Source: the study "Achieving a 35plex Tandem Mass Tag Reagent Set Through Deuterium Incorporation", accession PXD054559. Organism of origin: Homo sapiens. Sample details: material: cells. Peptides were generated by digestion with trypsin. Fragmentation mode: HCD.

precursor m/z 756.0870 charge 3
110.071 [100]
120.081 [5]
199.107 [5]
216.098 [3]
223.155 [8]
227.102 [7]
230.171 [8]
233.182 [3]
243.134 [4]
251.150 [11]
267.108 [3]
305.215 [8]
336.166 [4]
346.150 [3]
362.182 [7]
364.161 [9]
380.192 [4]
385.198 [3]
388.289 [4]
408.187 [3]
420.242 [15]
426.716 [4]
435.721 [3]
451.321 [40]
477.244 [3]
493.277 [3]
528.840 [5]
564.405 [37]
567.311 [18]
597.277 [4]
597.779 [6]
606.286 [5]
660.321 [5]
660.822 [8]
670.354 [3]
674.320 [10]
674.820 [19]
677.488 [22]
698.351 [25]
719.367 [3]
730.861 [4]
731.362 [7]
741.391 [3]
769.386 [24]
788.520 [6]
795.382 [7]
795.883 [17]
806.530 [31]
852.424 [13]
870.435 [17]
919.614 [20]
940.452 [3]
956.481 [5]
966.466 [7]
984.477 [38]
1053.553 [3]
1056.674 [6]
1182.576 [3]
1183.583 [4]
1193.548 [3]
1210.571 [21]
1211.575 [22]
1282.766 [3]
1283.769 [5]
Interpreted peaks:
- immonium H, 110.071
- y1, 451.321
- b6, 984.477
- y2, 564.405
- y4, 806.530
- b3, 698.351
- b4, 769.386
- b8 M+1, 1211.575
- y3, 677.488
- b8, 1210.571
- y5, 919.614
- b2, 567.311
- b5, 870.435
- b1, 420.242
- b5-H2O, 852.424
- int HL, 251.150
- b9++, 674.320
- int PEH, 364.161
- int HL-CO, 223.155
- cleaved tag, 305.215
- b11++, 795.382
- b6-H2O, 966.466
- int EHL-H2O, 362.182
- int PE, 227.102
- y6, 1056.674
- y4-H2O, 788.520
- a6, 956.481
- int PE-CO, 199.107
- int PEHLE, 606.286
- y6++, 528.840
- y8 M+1, 1283.769
- immonium F, 120.081
- int EHL, 380.192
- int LE, 243.134
- b10++, 730.861
- a8 M+1, 1183.583
- a3, 670.354
- a8, 1182.576
- y8, 1282.766
- int EH, 267.108
- b8-NH3, 1193.548
- int HLEI, 493.277
- int TN, 216.098
- int PEHL, 477.244
- a4, 741.391
- int PEHLEI, 719.367
- int PEH-H2O, 346.150
Rank 1: (tmtpro)-DFMATNPEHLEILK(tmtpro) (confidence 99%)
Mods: a TMTpro tag on the N-terminus and a TMTpro tag on K14
Chemical formula: C90[13C]14H166N20[15N]4O29S
Precursor error: +3.0 ppm
Explained intensity: 85%
Backbone bonds with an ion: 12 of 13
From protein: ER degradation-enhancing alpha-mannosidase-like protein 3 (EDEM3, Q9BZQ6)
Residues: 580-593
Measured neutral mass: 2265.239 Da
Stretches of unproven order: P7-E8